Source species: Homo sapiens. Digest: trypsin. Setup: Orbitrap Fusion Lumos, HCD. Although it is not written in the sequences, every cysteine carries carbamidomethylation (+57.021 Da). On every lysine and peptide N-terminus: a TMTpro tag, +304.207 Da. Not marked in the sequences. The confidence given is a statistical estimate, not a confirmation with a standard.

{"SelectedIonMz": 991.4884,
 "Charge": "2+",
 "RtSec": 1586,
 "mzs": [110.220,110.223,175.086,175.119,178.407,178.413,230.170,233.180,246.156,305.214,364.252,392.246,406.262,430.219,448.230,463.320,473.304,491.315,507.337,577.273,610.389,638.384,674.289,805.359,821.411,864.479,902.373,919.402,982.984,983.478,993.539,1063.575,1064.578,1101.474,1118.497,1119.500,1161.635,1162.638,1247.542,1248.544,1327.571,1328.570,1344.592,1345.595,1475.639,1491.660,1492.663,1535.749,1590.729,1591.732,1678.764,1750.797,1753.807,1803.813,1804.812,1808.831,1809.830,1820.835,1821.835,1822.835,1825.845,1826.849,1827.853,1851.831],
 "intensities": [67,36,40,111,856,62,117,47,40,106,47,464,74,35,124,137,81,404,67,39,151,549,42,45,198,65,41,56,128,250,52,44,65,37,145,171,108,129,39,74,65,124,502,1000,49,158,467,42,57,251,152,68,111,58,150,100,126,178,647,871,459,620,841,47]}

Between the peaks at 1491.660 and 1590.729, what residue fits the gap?
They sit 99.069 apart, and that matches valine (V) (residue mass 99.068).

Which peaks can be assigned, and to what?
638.384 b3 | 1344.592 y11 | 392.246 b1 | 491.315 b2 | 983.478 prec-NH3²⁺ iso1 | 1119.500 y9 iso1 | 1491.660 y12 | 610.389 a3 | 1118.497 y9 | 463.320 a2 | 982.984 prec-NH3²⁺ | 448.230 y3 | 175.119 y1 | 305.214 cleaved tag | 473.304 b2-H2O | 864.479 b5 | 1327.571 y11-NH3 | 1590.729 y13 | 919.402 y7 | 364.252 a1 | 805.359 y6 | 1063.575 b7 | 674.289 y5-NH3 | 902.373 y7-NH3 | 246.156 y2 | 577.273 y4 | 1247.542 y10 | 1101.474 y9-NH3 | 430.219 y3-H2O

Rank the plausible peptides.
{"SVFPEQANNNEW(ox)AR": "good"}

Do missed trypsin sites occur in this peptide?
It has none.

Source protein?
26S proteasome non-ATPase regulatory subunit 3 (PSMD3, O43242), residues 274 to 287.

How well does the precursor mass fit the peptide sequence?
That is an error of +0.4 ppm, since the calculated m/z is 991.4880.

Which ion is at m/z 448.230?
That's y3 at m/z 448.230, in other words the last 3 residues (WAR), charge 1+.